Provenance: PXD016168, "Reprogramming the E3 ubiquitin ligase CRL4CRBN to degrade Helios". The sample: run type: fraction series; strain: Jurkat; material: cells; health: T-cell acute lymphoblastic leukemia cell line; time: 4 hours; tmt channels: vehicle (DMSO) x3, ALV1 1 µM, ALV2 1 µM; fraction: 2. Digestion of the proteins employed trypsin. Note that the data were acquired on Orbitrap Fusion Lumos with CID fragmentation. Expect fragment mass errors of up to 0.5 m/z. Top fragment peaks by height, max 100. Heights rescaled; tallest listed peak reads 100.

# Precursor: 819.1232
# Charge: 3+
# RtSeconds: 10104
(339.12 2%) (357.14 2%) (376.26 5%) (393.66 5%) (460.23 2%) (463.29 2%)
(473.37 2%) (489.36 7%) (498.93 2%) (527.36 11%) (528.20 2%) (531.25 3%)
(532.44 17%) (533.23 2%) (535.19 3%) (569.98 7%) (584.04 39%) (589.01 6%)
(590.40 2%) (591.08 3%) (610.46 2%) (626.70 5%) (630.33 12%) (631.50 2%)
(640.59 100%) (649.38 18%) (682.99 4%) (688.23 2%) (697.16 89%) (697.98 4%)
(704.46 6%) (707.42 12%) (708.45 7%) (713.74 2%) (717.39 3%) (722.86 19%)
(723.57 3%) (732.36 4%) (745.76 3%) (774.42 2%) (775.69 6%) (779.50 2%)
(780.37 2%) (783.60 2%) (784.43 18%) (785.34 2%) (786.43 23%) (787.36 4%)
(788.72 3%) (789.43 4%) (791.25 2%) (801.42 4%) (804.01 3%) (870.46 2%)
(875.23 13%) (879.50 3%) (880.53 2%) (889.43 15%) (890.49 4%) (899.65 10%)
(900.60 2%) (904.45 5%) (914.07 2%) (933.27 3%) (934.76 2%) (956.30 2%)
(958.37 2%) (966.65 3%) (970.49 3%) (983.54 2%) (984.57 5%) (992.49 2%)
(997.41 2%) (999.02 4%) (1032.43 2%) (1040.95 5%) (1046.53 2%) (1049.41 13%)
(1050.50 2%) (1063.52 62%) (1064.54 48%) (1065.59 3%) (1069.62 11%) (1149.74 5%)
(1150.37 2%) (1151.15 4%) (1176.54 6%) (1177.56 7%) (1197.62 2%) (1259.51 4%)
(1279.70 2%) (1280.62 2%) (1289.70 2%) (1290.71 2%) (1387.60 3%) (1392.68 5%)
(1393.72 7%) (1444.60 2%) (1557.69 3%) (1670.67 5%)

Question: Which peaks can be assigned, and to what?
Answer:
ion	m/z
y1	376.26
b3	473.37
b9++	527.36
y8++	532.44
b10++	584.04
b11++	640.59
b12++ or b5	697.16
y4	707.42
y4 isotope	708.45
b16++	875.23
y6	879.50
y6 isotope	880.53
y7	966.65
y8	1063.52
y8 isotope	1064.54
y9	1176.54
b11	1279.70
b11 isotope	1280.62
y10	1289.70
y10 isotope	1290.71
b12	1392.68

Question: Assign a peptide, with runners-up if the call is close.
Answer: {"(+229.16)-GSVHSLDAGLLLPSGDPFSK(+229.16)": "99%"}

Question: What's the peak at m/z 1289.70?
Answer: The annotation at m/z 1289.70 is y10, which stands for the last 10 residues (LLPSGDPFSK), charge 1+.

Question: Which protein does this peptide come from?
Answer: Rab GTPase-binding effector protein 1 (RABEP1, Q15276), residues 373 to 392.

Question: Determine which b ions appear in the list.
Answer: b3, b9, b10, b11, b12 and b16.